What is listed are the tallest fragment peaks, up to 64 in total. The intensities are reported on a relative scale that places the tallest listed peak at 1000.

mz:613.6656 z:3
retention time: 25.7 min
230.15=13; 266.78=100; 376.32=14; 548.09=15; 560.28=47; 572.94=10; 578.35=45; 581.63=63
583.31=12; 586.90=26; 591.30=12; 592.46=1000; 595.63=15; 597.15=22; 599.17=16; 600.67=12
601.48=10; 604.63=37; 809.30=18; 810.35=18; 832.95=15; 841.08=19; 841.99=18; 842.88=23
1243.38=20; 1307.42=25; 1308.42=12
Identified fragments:
y_2^2 +K[TMT6plex]R: 266.78
y_9^2: 578.35
b_11: 1307.42
b_11 iso1: 1308.42
Peptide call: [TMT6plex]-YGM[Oxidation]SPPGSVADK[TMT6plex]R
Confidence: highly likely
Modified residues: a TMT 6/10/11-plex tag on the N-terminus, oxidation on M3 and a TMT 6/10/11-plex tag on K12
Calculated mass: 1837.9762 Da
Precursor mass error: -0.7 ppm
Intensity explained: 11%
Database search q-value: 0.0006
Source protein: Large ribosomal subunit protein uL24m (MRPL24, Q96A35)
Protein positions: 21-33
Protein's organism: Homo sapiens

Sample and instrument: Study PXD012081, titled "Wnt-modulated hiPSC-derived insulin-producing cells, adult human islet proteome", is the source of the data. This one is from Homo sapiens. Sample details: run type: fraction series; material: hiPSC-derived pancreatic endocrine cells and adult pancreatic islets (mixed in TMT pool); extract: basic pH reversed-phase peptide fraction. The proteins underwent trypsin digestion. The fragmentation method was CID, and the measurements were made on Orbitrap Fusion. Expect fragment mass errors of up to 0.5 m/z.